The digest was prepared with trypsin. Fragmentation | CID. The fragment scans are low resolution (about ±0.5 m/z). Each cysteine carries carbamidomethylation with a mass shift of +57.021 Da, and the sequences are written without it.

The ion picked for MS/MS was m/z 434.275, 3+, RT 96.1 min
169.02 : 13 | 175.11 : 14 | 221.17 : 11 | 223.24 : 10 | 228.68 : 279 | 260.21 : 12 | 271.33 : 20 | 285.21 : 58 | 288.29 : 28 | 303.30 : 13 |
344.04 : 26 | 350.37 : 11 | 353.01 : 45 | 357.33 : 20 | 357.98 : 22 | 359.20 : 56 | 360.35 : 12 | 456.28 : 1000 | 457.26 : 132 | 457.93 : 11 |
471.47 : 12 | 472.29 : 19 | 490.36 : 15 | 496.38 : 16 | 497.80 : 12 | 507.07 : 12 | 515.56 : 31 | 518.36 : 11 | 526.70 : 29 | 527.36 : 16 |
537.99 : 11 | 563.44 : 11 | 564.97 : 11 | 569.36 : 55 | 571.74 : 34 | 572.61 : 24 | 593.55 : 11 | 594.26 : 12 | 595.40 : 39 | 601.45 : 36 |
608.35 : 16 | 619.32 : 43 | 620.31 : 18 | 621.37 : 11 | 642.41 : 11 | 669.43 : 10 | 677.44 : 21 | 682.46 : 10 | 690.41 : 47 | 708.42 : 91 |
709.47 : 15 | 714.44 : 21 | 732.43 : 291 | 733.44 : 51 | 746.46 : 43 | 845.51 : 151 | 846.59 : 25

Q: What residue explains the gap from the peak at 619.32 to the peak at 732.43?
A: The spacing of 113.11 matches leucine or isoleucine (L/I), whose residue mass is 113.08.

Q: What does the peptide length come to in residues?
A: 12 residues.

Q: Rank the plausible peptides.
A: {"VLHPATLLPAIR": 0.99}

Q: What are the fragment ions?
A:
y2 288.29
y3 359.20
y4 456.28
y4^2 228.68
y5 569.36
y5^2 285.21
b6 619.32
b7 732.43
b8 845.51
b7-H2O 714.44
y3+i 360.35
y4+i 457.26
b6+i 620.31
b7+i 733.44
b8+i 846.59

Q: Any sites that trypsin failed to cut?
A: Count: 0.

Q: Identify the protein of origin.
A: Aspartokinase (B9G79_17620, A0A1Z3NCS1, Bdellovibrio bacteriovorus), residues 269 to 280; the same sequence is also encoded elsewhere (other genes: 3).